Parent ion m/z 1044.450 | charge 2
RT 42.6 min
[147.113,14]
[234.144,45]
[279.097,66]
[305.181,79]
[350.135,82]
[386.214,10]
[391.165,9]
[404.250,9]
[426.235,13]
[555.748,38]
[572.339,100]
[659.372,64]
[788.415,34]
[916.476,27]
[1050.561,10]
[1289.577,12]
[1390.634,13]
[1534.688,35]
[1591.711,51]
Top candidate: YDAFGGSTDEEQESPAVASK [0.90]
PTMs: none
Formula: C88H130N22O37
Bond coverage: 14 of 19
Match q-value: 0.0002
Residues whose order the peaks leave open: Y1-D2, G6-S7, D9-E11, P15-A16
What each peak is: 572.339 y6 | 350.135 b3 | 305.181 y3 | 279.097 b2 | 659.372 y7 | 1591.711 y16 | 234.144 y2 | 1534.688 y15 | 788.415 y8 | 916.476 y9 | 147.113 y1 | 1390.634 y13 | 426.235 internal PAVAS | 1289.577 y12 | 404.250 y4

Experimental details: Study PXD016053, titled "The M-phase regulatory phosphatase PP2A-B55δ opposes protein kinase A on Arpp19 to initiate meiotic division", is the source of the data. Taxon: Xenopus laevis. Proteins trypsin-digested overnight, desalted on ZipTip C18; nanoLC (50 cm PepMap C18, 98 min gradient) on Q Exactive Plus, full scan 70,000 resolution, HCD Top20 data-dependent MS/MS. Proteins were subjected to digestion with trypsin. The peptides were measured on Q Exactive Plus.